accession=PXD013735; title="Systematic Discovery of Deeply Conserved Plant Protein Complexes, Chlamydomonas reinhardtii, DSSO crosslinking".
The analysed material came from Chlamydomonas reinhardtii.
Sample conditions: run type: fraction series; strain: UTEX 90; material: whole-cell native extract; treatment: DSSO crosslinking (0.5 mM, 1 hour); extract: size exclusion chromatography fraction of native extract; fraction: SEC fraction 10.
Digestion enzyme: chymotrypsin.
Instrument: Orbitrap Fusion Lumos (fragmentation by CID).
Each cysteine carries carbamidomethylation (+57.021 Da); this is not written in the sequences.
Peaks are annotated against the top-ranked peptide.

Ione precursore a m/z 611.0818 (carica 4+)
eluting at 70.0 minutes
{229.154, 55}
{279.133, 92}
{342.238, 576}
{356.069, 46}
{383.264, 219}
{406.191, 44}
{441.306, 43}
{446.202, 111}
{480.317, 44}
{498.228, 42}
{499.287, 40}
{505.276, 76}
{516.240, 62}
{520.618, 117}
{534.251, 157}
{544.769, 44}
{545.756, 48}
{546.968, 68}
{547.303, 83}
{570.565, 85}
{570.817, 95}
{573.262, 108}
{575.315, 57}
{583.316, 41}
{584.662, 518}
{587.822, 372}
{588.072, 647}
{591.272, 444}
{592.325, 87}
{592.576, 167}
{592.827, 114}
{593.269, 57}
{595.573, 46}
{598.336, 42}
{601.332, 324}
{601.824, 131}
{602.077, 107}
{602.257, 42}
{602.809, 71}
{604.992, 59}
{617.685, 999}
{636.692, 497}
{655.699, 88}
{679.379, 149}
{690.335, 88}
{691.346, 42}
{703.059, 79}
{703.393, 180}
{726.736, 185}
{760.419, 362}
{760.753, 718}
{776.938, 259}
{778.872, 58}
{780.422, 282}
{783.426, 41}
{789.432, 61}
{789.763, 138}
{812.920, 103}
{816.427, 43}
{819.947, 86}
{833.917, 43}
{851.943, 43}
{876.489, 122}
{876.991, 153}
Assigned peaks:
| m/z | ion |
|---|---|
| 406.191 | y(5) |
| 534.251 | y(7) |
| 591.272 | y(8) |
| 690.335 | y(9) |
| 819.947 | b(14)^2 |
| 546.968 | b(14)^3 |
| 876.489 | b(15)^2 |
| 584.662 | b(15)^3 |
| 617.685 | b(16)^3 |
| 636.692 | b(17)^3 |
| 655.699 | b(18)^3 |
| 679.379 | b(19)^3 |
| 703.059 | b(20)^3 |
| 726.736 | b(21)^3 |
| 760.419 | b(22)^3 |
| 789.432 | b(23)^3 |
| 516.240 | y(7)-H2O |
| 573.262 | y(8)-H2O |
| 547.303 | b(14)^3 isotope |
| 703.393 | b(20)^3 isotope |
| 760.753 | b(22)^3 isotope |
| 789.763 | b(23)^3 isotope |
| 876.991 | b(15)^2 isotope |
Proposed peptide: NKQRQAKITQELAEIVGGAAATSG
Certainty: strong, 90%
Mods: none
Precursor error: -2.2 ppm
Bond coverage: 10 of 23
Source protein: ATP synthase gamma chain, chloroplastic (ATPC, P12113)
Measured neutral mass: 2440.298 Da